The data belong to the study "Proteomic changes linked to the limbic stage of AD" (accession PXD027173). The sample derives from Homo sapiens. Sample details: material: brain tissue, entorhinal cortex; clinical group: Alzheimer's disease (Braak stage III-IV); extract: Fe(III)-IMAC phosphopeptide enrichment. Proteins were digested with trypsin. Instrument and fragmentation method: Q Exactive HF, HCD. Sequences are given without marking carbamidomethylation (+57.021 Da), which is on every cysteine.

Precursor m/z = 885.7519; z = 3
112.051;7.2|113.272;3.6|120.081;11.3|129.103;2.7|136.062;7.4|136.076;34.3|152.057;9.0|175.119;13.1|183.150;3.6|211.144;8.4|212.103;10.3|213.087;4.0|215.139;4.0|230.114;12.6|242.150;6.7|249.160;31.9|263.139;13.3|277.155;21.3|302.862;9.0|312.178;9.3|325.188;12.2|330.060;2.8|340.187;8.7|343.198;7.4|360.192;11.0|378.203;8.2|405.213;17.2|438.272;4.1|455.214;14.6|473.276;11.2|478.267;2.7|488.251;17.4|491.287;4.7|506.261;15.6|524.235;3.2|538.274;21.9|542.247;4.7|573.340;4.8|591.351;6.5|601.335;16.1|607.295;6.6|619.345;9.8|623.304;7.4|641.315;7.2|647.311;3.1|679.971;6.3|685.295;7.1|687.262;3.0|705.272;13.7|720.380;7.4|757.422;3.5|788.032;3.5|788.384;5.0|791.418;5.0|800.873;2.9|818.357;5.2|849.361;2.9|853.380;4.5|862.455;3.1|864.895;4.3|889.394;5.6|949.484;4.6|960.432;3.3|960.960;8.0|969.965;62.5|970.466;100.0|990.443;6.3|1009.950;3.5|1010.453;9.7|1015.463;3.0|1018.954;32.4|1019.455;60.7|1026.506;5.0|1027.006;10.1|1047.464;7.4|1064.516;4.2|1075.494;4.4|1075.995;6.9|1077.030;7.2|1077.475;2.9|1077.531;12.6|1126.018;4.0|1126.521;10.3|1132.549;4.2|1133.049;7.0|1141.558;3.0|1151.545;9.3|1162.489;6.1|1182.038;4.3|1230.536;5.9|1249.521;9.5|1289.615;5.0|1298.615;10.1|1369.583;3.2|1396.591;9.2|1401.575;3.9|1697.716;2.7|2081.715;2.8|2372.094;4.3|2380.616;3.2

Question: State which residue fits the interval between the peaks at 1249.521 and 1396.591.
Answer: Taking the difference yields 147.070, in agreement with phenylalanine (F), residue mass 147.068.

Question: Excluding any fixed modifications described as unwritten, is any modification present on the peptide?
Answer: Yes, it has phosphorylation on S19.

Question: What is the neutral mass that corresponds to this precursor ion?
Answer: (m/z − 1.00728) × 3 = 2654.234 Da.

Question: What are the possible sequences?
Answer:
* YLQTLPLEDSVFSDSAAIS[Phospho]PEHR - 0.99

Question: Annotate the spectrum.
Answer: y1 (175.119), y2 (312.178), y4 (538.274), y5 (705.272), y6 (818.357), y7 (889.394), y8 (960.432), y9 (1047.464), y9^2+ (524.235), y10 (1162.489), y11 (1249.521), y12 (1396.591), y15 (1697.716), y15^2+ (849.361), y18^2+ (1018.954), y19^2+ (1075.494), y20^2+ (1126.018), b2 (277.155), b3 (405.213), b4 (506.261), b5 (619.345), y5-H3PO4 (607.295), y5-H2O (687.262), y6-H3PO4 (720.380), y7-H3PO4 (791.418), y8-H3PO4 (862.455), y9-H3PO4 (949.484), y10-H3PO4 (1064.516), y11-H3PO4 (1151.545), y12-H3PO4 (1298.615), y16-H3PO4^2+ (864.895), y18-H3PO4^2+ (969.965), y18-H2O^2+ (1009.950), y19-H3PO4^2+ (1026.506), y20-H3PO4^2+ (1077.030), b4-H2O (488.251), b5-H2O (601.335), a2 (249.160), a4 (478.267), a5 (591.351), internal LP-CO (183.150), internal LP (211.144), internal QT-H2O (212.103), internal TL (215.139), internal QT (230.114), internal LQ (242.150), internal LQT-H2O (325.188), internal PLE (340.187), internal LQT (343.198), internal PLED (455.214), internal PLEDS (542.247), internal PLEDSV (641.315), Imm-F (120.081), Imm-Y (136.076), y18-H3PO4^2+ iso1 (970.466), y18^2+ iso1 (1019.455), y19-H3PO4^2+ iso1 (1027.006), y19^2+ iso1 (1075.995), y20-H3PO4^2+ iso1 (1077.531), y20^2+ iso1 (1126.521)